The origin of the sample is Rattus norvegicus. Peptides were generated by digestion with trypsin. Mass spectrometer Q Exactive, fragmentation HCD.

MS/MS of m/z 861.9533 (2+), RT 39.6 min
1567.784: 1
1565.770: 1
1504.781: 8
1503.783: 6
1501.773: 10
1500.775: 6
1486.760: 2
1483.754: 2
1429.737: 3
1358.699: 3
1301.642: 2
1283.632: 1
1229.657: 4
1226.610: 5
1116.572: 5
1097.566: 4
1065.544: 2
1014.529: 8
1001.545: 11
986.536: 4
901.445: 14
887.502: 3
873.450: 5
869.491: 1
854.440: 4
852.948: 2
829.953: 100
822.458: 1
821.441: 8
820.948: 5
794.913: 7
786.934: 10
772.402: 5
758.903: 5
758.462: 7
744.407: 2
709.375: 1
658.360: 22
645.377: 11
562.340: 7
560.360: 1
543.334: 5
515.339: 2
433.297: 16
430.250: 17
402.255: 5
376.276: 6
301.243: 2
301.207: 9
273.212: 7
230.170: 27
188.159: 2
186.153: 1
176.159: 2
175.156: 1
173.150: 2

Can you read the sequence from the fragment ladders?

The 2+ precursor ion, m/z 861.9533, has neutral mass 1721.892 Da.

Reading the y ions from the C-terminus, with water plus a proton (19.018) as the start:
y1 376.276: +357.258 = K(+229.16)
y2 433.297: +57.021 = G
y3 562.340: +129.043 = E
y4 709.375: +147.035 = M(+15.99)
y5 822.458: +113.083 = L/I
y7 1065.544: +243.086 = a gap consistent with D + Q, or E + N, or G + W
Beyond the last y ion, up to the whole peptide (MH+): 657.36 = residues left unassigned

b ladder, read from the N-terminal end, beginning with a proton (1.007):
b1 301.207: +300.200 = A with the terminal +229.16
b2 430.250: +129.043 = E
b3 543.334: +113.084 = L/I
b4 658.360: +115.026 = D
b5 772.402: +114.042 = N
b6 901.445: +129.043 = E
b7 1014.529: +113.084 = L/I

The assignment is [+229.1629]-AELDNELM[+15.9949]EGK[+229.1629], and calculation gives its mass as 1721.891 Da. The steps do not tell L from I, so the letters chosen there are not shown by the ladders.

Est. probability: 99%
Explained peaks: 230.17 intact tag, 273.21 a1, 301.21 b1, 376.28 y1, 402.26 a2, 430.25 b2, 433.30 y2, 515.34 a3, 543.33 b3, 562.34 y3, 645.38 y4-CH4SO, 658.36 b4, 709.38 y4, 744.41 a5, 758.46 y5-CH4SO, 772.40 b5, 822.46 y5, 829.95 precursor-CH4SO²⁺, 852.95 precursor-H2O²⁺, 873.45 a6, 887.50 y6-CH4SO, 901.45 b6, 986.54 a7, 1001.55 y7-CH4SO, 1014.53 b7, 1065.54 y7, 1097.57 b8-CH4SO, 1116.57 y8-CH4SO, 1226.61 b9-CH4SO, 1229.66 y9-CH4SO, 1283.63 b10-CH4SO, 1358.70 y10-CH4SO